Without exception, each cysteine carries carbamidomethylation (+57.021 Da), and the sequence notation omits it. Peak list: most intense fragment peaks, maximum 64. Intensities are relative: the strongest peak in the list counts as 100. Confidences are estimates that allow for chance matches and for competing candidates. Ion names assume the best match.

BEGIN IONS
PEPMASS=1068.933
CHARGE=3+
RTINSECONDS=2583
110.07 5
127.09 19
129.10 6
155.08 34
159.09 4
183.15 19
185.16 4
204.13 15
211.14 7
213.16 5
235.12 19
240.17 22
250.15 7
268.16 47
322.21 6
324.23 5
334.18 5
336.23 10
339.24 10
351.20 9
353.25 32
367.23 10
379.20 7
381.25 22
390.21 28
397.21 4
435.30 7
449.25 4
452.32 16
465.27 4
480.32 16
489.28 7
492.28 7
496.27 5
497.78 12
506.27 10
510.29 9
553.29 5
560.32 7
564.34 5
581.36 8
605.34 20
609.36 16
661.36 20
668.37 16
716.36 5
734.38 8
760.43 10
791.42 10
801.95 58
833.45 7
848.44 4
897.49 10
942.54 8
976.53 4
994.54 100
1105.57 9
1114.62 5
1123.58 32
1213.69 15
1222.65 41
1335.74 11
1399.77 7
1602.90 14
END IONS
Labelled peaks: 204.13 (y2), 390.21 (y3), 489.28 (y4), 560.32 (y5), 661.36 (y6), 760.43 (y7), 897.49 (y8), 449.25 (y8 2+), 994.54 (y9), 497.78 (y9 2+), 1123.58 (y10), 1222.65 (y11), 1335.74 (y12), 668.37 (y12 2+), 129.10 (y1-H2O), 976.53 (y9-H2O), 1105.57 (y10-H2O), 553.29 (y10-H2O 2+), 1399.77 (b26-NH3 2+), 127.09 (internal GP-CO), 155.08 (internal GP), 183.15 (internal PL-CO), 185.16 (internal IV-CO), 211.14 (internal PL), 213.16 (internal IV), 235.12 (internal PH), 268.16 (internal GPI), 324.23 (internal PLL), 334.18 (internal PHV), 381.25 (internal GPII), 506.27 (internal PHVTA), 605.34 (internal PHVTAV), 110.07 (H immonium), 159.09 (W immonium)
Peptide call: (+43.01)-FPLLLFSRLCGALAGPIIVEPHVTAVWGK (good, 90%)
Calculated monoisotopic mass: 3203.7682 Da
Explained intensity: 62%
Protein match: Nectin-3 (NECTIN3, Q9NQS3)
Location: 44-72
Order not fixed by the main ion series: F1-I17, G28-K29

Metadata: Origin (species): Homo sapiens. Fragmentation used: HCD.